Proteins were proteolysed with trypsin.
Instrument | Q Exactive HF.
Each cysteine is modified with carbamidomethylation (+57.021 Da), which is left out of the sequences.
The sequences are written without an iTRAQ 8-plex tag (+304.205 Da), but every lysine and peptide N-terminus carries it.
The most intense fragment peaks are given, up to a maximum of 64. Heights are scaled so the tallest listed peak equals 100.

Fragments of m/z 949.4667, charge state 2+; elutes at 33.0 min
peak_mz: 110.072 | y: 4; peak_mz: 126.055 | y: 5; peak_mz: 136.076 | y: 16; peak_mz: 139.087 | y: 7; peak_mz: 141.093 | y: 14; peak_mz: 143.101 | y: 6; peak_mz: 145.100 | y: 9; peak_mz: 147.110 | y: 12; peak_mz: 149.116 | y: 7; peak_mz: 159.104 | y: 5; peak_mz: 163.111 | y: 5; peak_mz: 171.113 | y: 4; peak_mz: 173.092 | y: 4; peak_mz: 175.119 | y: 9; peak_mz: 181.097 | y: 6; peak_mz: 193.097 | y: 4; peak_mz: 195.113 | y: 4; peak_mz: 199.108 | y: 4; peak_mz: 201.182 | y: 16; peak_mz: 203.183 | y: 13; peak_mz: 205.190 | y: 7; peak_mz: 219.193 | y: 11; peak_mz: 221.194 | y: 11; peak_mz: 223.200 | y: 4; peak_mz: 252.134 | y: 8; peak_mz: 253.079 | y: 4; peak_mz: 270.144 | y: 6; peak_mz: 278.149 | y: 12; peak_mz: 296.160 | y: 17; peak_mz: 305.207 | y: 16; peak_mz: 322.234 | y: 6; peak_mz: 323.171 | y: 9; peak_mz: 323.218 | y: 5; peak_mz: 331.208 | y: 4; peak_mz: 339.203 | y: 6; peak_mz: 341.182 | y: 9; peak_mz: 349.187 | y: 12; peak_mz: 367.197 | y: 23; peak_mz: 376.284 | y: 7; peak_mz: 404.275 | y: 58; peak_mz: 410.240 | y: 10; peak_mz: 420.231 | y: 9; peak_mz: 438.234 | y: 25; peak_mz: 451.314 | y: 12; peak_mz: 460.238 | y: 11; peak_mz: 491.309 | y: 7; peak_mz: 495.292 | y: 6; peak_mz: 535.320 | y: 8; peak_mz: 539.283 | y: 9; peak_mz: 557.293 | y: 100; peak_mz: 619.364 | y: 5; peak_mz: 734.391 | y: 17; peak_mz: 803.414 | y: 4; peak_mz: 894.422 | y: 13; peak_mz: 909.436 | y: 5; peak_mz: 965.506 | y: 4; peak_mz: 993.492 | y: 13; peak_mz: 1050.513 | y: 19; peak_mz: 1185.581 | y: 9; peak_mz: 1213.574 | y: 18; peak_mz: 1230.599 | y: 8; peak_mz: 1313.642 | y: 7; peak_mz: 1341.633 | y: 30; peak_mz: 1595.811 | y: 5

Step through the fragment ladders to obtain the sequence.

The precursor ion at m/z 949.4667 carries charge 2+, so its neutral mass is 1896.919 Da.

b ladder (N-terminus first), start = proton (1.007):
b1 404.275: +403.268 = V with the terminal +304.21
b2 491.309: +87.034 = S
b3 619.364: +128.055 = Q
b4 734.391: +115.027 = D
b5 894.422: +160.031 = C(+57.02)
b6 993.492: +99.070 = V
b7 1050.513: +57.021 = G
b8 1213.574: +163.061 = Y
b9 1341.633: +128.059 = Q
Between the last b ion and the whole peptide (MH+ - H2O): 538.28 = residues left unassigned

These steps get as far as VSQDCVGYQ[538.28 Da], leaving the gaps open.

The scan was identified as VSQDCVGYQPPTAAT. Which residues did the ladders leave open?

Gap 538.28 -> PPTAAT (538.275)
Whole peptide: calculated 1896.919 Da, measured 1896.919.

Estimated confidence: 0.99
Peak identities:
m/z 557.293: y6
m/z 404.275: b1
m/z 1341.633: b9
m/z 438.234: int PPTAA
m/z 367.197: int PPTA
m/z 1050.513: b7
m/z 1213.574: b8
m/z 296.160: int PPT
m/z 734.391: b4
m/z 136.076: immonium Y
m/z 993.492: b6
m/z 894.422: b5
m/z 278.149: int PPT-H2O
m/z 460.238: y5
m/z 1185.581: a8
m/z 539.283: y6-H2O
m/z 323.171: int QPP
m/z 341.182: int PTAA
m/z 252.134: int PTA-H2O
m/z 1313.642: a9
m/z 376.284: a1
m/z 491.309: b2
m/z 270.144: int PTA
m/z 181.097: int PT-H2O
m/z 619.364: b3
m/z 195.113: int PP
m/z 171.113: int PT-CO
m/z 173.092: y2-H2O
m/z 199.108: int PT